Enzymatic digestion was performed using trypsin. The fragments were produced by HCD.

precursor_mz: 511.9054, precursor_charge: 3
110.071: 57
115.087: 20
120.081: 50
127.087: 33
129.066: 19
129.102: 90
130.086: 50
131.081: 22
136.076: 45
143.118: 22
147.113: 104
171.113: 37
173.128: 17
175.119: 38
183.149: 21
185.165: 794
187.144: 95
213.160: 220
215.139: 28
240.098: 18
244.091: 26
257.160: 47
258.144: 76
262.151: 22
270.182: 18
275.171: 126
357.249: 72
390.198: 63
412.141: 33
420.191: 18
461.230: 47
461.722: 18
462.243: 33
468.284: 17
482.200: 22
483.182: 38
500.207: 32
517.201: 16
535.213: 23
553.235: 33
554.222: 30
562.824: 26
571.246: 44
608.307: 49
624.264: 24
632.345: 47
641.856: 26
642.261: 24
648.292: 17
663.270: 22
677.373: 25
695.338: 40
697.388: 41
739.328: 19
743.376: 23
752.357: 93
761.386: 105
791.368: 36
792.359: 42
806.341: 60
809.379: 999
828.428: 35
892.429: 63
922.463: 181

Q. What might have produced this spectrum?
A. QQDGAAAMEM[Oxidation]QPLK
Confidence: 0.99

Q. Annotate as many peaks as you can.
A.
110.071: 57 none
115.087: 20 none
120.081: 50 none
127.087: 33 none
129.066: 19 none
129.102: 90 y1-H2O
130.086: 50 y1-NH3
131.081: 22 none
136.076: 45 none
143.118: 22 none
147.113: 104 y1
171.113: 37 none
173.128: 17 none
175.119: 38 none
183.149: 21 none
185.165: 794 none
187.144: 95 none
213.160: 220 none
215.139: 28 none
240.098: 18 b2-NH3
244.091: 26 none
257.160: 47 none
258.144: 76 none
262.151: 22 none
270.182: 18 none
275.171: 126 none
357.249: 72 y3
390.198: 63 none
412.141: 33 none
420.191: 18 none
461.230: 47 none
461.722: 18 none
462.243: 33 none
468.284: 17 y4-NH3
482.200: 22 b5-H2O
483.182: 38 b5-NH3
500.207: 32 b5
517.201: 16 none
535.213: 23 none
553.235: 33 b6-H2O
554.222: 30 b6-NH3
562.824: 26 none
571.246: 44 b6
608.307: 49 none
624.264: 24 none
632.345: 47 y5
641.856: 26 none
642.261: 24 none
648.292: 17 none
663.270: 22 none
677.373: 25 none
695.338: 40 none
697.388: 41 y6-CH4SO
739.328: 19 none
743.376: 23 y6-H2O
752.357: 93 none
761.386: 105 y6
791.368: 36 none
792.359: 42 none
806.341: 60 none
809.379: 999 none
828.428: 35 y7-CH4SO
892.429: 63 y7
922.463: 181 none
Probably mixed in: VLGGSFADQK, charge 2, m/z 511.27; its peaks: b2 213.160, b3 270.182, y2 275.171, y3 390.198, y5 608.307, y6 695.338, y7 752.357, y8 809.379, y9 922.463